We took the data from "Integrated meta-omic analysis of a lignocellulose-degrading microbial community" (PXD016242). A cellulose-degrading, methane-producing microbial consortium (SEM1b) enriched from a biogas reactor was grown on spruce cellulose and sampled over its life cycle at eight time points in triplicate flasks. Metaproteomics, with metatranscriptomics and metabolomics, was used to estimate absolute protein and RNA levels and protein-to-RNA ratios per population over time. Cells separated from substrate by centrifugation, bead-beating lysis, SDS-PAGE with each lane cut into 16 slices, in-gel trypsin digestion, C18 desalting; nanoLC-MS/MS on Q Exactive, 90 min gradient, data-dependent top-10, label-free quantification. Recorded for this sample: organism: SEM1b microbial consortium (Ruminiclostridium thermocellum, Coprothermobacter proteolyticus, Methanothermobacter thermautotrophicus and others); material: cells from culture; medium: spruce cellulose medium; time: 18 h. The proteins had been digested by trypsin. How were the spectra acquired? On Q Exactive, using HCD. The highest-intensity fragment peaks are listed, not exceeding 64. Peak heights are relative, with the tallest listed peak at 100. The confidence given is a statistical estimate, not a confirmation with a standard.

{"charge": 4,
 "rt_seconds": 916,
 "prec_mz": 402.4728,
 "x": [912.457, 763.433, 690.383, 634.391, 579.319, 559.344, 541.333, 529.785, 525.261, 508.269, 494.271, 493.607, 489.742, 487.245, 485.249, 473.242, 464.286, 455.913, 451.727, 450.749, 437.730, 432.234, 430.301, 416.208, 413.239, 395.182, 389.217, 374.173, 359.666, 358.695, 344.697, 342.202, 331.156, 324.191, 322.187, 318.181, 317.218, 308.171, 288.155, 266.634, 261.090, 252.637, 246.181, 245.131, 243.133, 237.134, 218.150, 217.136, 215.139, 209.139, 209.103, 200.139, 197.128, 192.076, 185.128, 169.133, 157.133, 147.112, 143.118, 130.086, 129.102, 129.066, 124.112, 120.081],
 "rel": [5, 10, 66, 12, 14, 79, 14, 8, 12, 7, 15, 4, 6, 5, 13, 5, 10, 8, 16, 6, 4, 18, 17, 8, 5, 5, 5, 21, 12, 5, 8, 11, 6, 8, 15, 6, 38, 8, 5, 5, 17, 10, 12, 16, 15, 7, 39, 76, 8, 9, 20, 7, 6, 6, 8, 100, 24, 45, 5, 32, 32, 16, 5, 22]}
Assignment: GALAHVASHEGIFAVK (0.99)
PTMs: none; Intensity explained: 32%; Cleavages seen: 13 of 15; Protein match: Dihydrolipoyl dehydrogenase (lpdA, B5Y9P9); Protein positions: 305-320; Protein's organism: Coprothermobacter proteolyticus; Precursor neutral mass: 1605.862 Da; Order not fixed by the main ion series: G1-A2, G11-I12
Annotation: 120.081 is imm F, 129.066 is b2, 129.102 is y1-H2O, 130.086 is y1-NH3, 147.112 is y1, 246.181 is y2, 308.171 is internal AHV, 317.218 is y3, 318.181 is internal GIF, 322.187 is internal LAH, 389.217 is internal GIFA, 432.234 is y12+++, 450.749 is y8++, 455.913 is y13+++, 464.286 is y4, 487.245 is b10++, 493.607 is y14+++, 494.271 is y9++, 529.785 is y10++, 579.319 is y11++, 634.391 is y6, 763.433 is y7